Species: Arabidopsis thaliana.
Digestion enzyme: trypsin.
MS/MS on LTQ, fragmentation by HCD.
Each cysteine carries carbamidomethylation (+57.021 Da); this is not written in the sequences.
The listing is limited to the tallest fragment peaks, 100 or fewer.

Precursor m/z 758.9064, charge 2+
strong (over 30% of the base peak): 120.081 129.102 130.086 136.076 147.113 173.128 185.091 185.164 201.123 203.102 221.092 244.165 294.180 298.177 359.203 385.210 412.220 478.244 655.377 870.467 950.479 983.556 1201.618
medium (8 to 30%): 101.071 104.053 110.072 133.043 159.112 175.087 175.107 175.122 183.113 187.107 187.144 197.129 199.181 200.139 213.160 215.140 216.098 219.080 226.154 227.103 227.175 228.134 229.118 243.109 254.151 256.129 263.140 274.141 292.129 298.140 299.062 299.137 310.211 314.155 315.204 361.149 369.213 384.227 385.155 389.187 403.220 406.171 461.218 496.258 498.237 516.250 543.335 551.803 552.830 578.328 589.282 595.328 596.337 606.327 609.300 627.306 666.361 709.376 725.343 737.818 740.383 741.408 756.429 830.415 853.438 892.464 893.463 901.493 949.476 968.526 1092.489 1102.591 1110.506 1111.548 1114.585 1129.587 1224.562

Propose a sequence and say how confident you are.
TTISMINTPSNIPK, probability 0.99

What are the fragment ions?
* 104.053 = Imm-M
* 129.102 = y1-H2O
* 130.086 = y1-NH3
* 147.113 = y1
* 175.107 = a2
* 185.091 = b2-H2O
* 203.102 = b2
* 226.154 = y2-H2O
* 244.165 = y2
* 298.177 = b3-H2O
* 299.137 = internal-PSN
* 385.210 = b4-H2O
* 403.220 = b4
* 412.220 = internal-PSNI
* 516.250 = b5-H2O
* 655.377 = y6
* 756.429 = y7
* 853.438 = y8-NH3
* 870.467 = y8
* 983.556 = y9
* 1114.585 = y10
* 1201.618 = y11

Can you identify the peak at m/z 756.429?
m/z 756.429 is labelled y7, which refers to the last 7 residues (TPSNIPK), charge 1+.